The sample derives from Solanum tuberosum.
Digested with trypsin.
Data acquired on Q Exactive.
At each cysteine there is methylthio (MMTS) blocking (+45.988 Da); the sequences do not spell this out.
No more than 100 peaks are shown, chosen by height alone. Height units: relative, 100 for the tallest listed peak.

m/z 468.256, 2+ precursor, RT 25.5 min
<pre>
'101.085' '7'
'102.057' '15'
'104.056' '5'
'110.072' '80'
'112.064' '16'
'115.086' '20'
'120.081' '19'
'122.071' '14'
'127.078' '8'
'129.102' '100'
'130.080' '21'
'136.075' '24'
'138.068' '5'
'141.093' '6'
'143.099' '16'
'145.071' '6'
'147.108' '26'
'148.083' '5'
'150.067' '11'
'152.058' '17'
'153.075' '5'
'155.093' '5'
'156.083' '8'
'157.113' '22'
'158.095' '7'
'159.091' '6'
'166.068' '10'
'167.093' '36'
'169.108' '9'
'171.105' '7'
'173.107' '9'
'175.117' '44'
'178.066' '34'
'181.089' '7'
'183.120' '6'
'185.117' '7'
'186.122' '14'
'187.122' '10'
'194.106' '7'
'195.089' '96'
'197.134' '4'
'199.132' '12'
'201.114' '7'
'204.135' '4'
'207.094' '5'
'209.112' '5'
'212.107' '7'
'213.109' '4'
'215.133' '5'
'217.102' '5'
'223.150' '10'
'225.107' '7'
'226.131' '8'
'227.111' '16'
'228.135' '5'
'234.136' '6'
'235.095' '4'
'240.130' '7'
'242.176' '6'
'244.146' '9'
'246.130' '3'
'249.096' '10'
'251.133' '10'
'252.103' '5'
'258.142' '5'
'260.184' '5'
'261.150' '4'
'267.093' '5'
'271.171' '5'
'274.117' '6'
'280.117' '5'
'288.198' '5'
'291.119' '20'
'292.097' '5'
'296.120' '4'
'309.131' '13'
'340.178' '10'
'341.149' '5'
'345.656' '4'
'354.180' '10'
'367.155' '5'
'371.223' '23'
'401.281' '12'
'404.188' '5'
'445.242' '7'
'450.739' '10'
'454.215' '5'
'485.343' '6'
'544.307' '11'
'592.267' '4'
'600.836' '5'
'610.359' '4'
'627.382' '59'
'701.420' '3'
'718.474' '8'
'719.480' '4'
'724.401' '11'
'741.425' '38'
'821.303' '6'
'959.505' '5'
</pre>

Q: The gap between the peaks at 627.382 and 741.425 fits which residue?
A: It works out to 114.043, which fits asparagine (N) (residue mass 114.043).

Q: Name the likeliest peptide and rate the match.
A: GHNPEIIR 95%

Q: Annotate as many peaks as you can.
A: 195.09 = b2, 110.07 = imm(H), 627.38 = y5, 175.12 = y1, 741.43 = y6, 167.09 = a2, 371.22 = y6^2, 291.12 = b3-H2O, 309.13 = b3, 401.28 = y3, 724.40 = y6-NH3, 158.10 = y1-NH3, 288.20 = y2, 271.17 = y2-NH3, 610.36 = y5-NH3

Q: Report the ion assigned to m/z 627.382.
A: m/z 627.382 is assigned as y5, that is, the last 5 residues (PEIIR), charge 1+.

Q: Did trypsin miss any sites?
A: Missed cleavages: none.

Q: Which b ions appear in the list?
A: b2 and b3.

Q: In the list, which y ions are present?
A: y1, y2, y3, y5 and y6.